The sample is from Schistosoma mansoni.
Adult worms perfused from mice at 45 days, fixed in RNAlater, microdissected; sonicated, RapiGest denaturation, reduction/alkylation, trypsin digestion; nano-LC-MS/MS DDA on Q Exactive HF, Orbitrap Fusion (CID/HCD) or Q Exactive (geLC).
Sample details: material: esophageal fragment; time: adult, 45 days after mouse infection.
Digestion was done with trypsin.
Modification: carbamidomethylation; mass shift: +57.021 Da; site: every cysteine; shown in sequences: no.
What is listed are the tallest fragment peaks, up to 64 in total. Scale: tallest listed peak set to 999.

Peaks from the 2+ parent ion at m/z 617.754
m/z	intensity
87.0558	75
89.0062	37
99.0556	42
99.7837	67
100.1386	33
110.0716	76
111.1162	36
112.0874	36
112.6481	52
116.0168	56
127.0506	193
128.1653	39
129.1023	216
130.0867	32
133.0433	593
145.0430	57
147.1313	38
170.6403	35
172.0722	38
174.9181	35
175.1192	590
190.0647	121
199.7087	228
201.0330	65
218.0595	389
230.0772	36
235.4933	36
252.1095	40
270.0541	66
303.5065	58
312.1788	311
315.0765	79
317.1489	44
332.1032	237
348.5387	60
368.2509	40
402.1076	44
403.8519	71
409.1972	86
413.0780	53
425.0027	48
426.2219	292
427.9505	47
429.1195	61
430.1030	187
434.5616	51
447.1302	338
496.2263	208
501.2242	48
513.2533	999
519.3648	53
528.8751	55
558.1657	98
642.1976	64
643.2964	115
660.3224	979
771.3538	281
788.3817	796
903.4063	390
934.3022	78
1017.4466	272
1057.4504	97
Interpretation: CGNDQFSNHR
Posterior probability: 0.99
Not ruled out: nothing close
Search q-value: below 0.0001
Annotated peaks: [(175.1192, "y1"), (312.1788, "y2"), (426.2219, "y3"), (513.2533, "y4"), (660.3224, "y5"), (788.3817, "y6"), (903.4063, "y7"), (1017.4466, "y8"), (218.0595, "b2"), (332.1032, "b3"), (447.1302, "b4"), (409.1972, "y3-NH3"), (496.2263, "y4-NH3"), (643.2964, "y5-NH3"), (771.3538, "y6-NH3"), (1057.4504, "y9-NH3"), (315.0765, "b3-NH3"), (429.1195, "b4-H2O"), (430.1030, "b4-NH3"), (558.1657, "b5-NH3"), (133.0433, "a1"), (190.0647, "a2"), (172.0722, "int GN"), (230.0772, "int ND"), (252.1095, "int NH"), (87.0558, "N immonium"), (110.0716, "H immonium"), (112.0874, "R-NH3 immonium")]